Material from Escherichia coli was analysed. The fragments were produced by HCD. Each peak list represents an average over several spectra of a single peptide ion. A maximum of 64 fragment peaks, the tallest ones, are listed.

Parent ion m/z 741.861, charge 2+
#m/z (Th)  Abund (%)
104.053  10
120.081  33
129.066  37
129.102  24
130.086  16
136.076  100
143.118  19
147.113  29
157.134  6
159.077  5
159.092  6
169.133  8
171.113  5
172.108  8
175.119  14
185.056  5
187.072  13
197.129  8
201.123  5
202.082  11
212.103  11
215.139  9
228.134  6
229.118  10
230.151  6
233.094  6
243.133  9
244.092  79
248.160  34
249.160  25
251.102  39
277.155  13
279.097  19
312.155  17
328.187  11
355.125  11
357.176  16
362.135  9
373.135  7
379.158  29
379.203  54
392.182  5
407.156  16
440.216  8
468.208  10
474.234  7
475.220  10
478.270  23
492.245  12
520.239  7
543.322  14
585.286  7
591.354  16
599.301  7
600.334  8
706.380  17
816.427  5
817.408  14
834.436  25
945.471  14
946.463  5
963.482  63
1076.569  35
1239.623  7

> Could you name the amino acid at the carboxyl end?
Lysine, i.e. K.

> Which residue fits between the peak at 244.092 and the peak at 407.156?
The gap equals 163.064 and corresponds to tyrosine (Y), which has a residue mass of 163.063.

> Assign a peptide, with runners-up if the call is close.
GADYLEQDLVMTK
Conf.: 99%

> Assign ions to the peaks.
104.053 → M immonium
129.066 → b2
129.102 → y1-H2O
130.086 → y1-NH3
136.076 → Y immonium
147.113 → y1
159.077 → int(AD-CO)
187.072 → int(AD)
201.123 → int(DL-CO)
215.139 → int(LE-CO)
229.118 → int(DL)
230.151 → y2-H2O
233.094 → int(MT)
243.133 → int(LE)
244.092 → b3
248.160 → y2
249.160 → int(YL-CO)
251.102 → int(DY-CO)
277.155 → int(YL)
279.097 → int(DY)
328.187 → int(DLV)
355.125 → int(EQD-H2O)
357.176 → int(QDL)
373.135 → int(EQD)
379.158 → a4
379.203 → y3
392.182 → int(DYL)
407.156 → b4
478.270 → y4
492.245 → a5
520.239 → b5
591.354 → y5
706.380 → y6
816.427 → y7-H2O
817.408 → y7-NH3
834.436 → y7
945.471 → y8-H2O
946.463 → y8-NH3
963.482 → y8
1076.569 → y9
1239.623 → y10

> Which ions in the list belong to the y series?
y1, y2, y3, y4, y5, y6, y7, y8, y9 and y10.

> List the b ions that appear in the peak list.
b2, b3, b4 and b5.

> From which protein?
Glycerophosphodiester phosphodiesterase, periplasmic (glpQ, P09394), residues 58 to 70.